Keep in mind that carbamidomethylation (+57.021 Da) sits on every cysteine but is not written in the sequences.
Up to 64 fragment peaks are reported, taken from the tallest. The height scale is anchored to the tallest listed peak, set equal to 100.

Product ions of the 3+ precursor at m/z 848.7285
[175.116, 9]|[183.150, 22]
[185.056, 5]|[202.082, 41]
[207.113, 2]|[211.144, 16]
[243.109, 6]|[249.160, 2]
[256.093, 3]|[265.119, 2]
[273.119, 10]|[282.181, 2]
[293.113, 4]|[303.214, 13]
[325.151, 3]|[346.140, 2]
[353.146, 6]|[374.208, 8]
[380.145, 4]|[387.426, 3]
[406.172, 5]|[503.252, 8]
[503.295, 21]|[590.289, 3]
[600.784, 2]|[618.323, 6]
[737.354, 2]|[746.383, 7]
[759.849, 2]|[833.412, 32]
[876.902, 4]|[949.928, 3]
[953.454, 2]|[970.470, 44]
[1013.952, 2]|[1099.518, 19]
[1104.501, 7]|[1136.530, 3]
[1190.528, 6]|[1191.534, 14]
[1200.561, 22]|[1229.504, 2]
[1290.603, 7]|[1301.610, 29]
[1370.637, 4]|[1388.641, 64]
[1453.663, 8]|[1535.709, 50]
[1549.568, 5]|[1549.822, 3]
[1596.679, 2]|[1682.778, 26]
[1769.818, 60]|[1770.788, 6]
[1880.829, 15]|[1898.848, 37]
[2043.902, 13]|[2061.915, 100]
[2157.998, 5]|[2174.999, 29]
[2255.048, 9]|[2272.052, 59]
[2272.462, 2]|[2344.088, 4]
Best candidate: SNAPLYESFFSTTEHSQDAEKR
How sure: 0.99
Modified residues: none
Elemental formula: C110H162N30O40
Monoisotopic mass: 2543.1565 Da
Explained intensity: 87%
Measured neutral mass: 2543.164 Da
Order not fixed by the main ion series: S1-N2, A19-E20, K21-R22
Marked peaks:
[175.116, 9] (none)|[183.150, 22] (int. PL-CO)
[185.056, 5] (b2-NH3+)|[202.082, 41] (b2+)
[207.113, 2] (none)|[211.144, 16] (int. PL)
[243.109, 6] (none)|[249.160, 2] (none)
[256.093, 3] (b3-NH3+)|[265.119, 2] (int. YE-CO)
[273.119, 10] (b3+)|[282.181, 2] (int. APL)
[293.113, 4] (int. YE)|[303.214, 13] (y2+)
[325.151, 3] (none)|[346.140, 2] (none)
[353.146, 6] (b4-NH3+)|[374.208, 8] (int. PLY)
[380.145, 4] (int. YES)|[387.426, 3] (none)
[406.172, 5] (none)|[503.252, 8] (int. PLYE)
[503.295, 21] (y4+)|[590.289, 3] (none)
[600.784, 2] (y10++)|[618.323, 6] (y5+)
[737.354, 2] (int. PLYESF)|[746.383, 7] (y6+)
[759.849, 2] (y13-NH3++)|[833.412, 32] (y7+)
[876.902, 4] (y15-NH3++)|[949.928, 3] (y16++)
[953.454, 2] (none)|[970.470, 44] (y8+)
[1013.952, 2] (none)|[1099.518, 19] (y9+)
[1104.501, 7] (none)|[1136.530, 3] (y19++)
[1190.528, 6] (none)|[1191.534, 14] (none)
[1200.561, 22] (y10+)|[1229.504, 2] (none)
[1290.603, 7] (none)|[1301.610, 29] (y11+)
[1370.637, 4] (y12-H2O+)|[1388.641, 64] (y12+)
[1453.663, 8] (none)|[1535.709, 50] (y13+)
[1549.568, 5] (none)|[1549.822, 3] (none)
[1596.679, 2] (none)|[1682.778, 26] (y14+)
[1769.818, 60] (y15+)|[1770.788, 6] (none)
[1880.829, 15] (y16-H2O+)|[1898.848, 37] (y16+)
[2043.902, 13] (y17-H2O+)|[2061.915, 100] (y17+)
[2157.998, 5] (none)|[2174.999, 29] (y18+)
[2255.048, 9] (none)|[2272.052, 59] (y19+)
[2272.462, 2] (none)|[2344.088, 4] (none)

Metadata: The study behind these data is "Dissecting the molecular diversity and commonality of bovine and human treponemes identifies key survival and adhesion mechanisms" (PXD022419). Sample details: organism: Treponema phagedenis; material: cell pellet. Proteins were cut into peptides with trypsin. The instrument was Q Exactive.